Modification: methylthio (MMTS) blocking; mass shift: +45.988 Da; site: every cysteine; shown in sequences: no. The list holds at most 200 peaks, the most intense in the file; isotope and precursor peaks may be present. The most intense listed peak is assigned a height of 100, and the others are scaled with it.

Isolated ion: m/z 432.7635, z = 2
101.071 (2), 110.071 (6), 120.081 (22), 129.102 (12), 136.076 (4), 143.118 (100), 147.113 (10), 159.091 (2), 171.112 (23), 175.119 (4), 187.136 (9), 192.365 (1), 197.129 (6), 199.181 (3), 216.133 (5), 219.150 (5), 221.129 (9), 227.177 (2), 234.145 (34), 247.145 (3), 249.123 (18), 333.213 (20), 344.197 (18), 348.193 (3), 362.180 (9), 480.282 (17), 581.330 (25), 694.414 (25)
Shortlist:
* GLLTFVSK: 99%
Modifications: none
Monoisotopic mass: 863.5117 Da
Mass error: +0.9 ppm
Intensity explained: 85%
Bonds covered: 6 of 7
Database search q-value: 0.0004
Source protein: Actin-related protein 2/3 complex subunit (ARPC1A, A0A8V0ZJ54)
Order not fixed by the main ion series: G1-L2
Assigned peaks: 143.118: a2; 234.145: y2; 694.414: y6; 581.330: y5; 171.112: b2; 120.081: imm. F; 333.213: y3; 249.123: internal TF; 480.282: y4; 129.102: y1-H2O; 147.113: y1; 221.129: internal TF-CO; 216.133: y2-H2O; 219.150: internal FV-CO; 199.181: internal LL-CO; 348.193: internal TFV; 247.145: internal FV; 227.177: internal LL

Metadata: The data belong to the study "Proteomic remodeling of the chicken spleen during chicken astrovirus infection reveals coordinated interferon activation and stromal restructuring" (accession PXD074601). The origin of the sample is Gallus gallus. Recorded for this sample: strain: specific-pathogen-free White Leghorn; material: spleen; time: 4 days post-infection. Protease for the digest: trypsin. Measured on Q Exactive.